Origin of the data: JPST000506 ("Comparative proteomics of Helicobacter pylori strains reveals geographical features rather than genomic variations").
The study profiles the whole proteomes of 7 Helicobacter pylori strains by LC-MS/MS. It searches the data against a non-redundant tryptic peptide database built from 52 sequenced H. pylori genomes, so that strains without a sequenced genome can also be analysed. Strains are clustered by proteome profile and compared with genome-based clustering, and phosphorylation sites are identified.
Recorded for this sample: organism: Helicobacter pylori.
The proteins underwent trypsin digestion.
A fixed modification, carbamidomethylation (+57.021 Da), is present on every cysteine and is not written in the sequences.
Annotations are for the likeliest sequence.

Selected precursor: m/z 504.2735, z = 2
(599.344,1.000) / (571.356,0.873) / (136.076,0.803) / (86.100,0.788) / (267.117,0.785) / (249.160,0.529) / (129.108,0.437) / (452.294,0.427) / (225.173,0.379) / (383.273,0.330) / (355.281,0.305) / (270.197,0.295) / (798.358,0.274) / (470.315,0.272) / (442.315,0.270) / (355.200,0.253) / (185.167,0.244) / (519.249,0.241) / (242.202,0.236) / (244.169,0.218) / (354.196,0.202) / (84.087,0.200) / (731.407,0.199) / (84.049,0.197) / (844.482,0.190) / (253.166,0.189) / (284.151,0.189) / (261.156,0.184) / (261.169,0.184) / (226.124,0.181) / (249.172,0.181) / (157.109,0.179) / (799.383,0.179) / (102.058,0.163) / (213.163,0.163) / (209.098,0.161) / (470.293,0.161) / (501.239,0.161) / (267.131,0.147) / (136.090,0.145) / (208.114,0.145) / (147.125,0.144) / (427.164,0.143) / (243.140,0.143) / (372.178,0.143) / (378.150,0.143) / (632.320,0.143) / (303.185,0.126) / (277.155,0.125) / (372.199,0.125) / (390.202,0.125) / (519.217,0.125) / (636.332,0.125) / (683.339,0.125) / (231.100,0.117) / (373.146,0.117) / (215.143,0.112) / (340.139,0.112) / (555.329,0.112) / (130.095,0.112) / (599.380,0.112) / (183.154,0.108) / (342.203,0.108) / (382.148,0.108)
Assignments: 261.156 (y_2+ +NK), 390.202 (y_3+ +E), 519.249 (y_4+ +E), 632.320 (y_5+ +I), 731.407 (y_6+ +V), 844.482 (y_7+ +L), 277.155 (b_2+ +YL), 501.239 (y_4-H2O+), 249.160 (a_2+), 136.076 (imm Y)
Assignment: YLVIEENK
Reliability: 99%
Formula: C46H74N10O15
Calculated monoisotopic mass: 1006.5335 Da
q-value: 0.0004
From protein: Transcription termination/antitermination protein NusA (nusA, A0AAD1DD63)
Residues: 44-51
Species: Helicobacter pylori
Observed mass: 1006.532 Da
Stretches of unproven order: N7-K8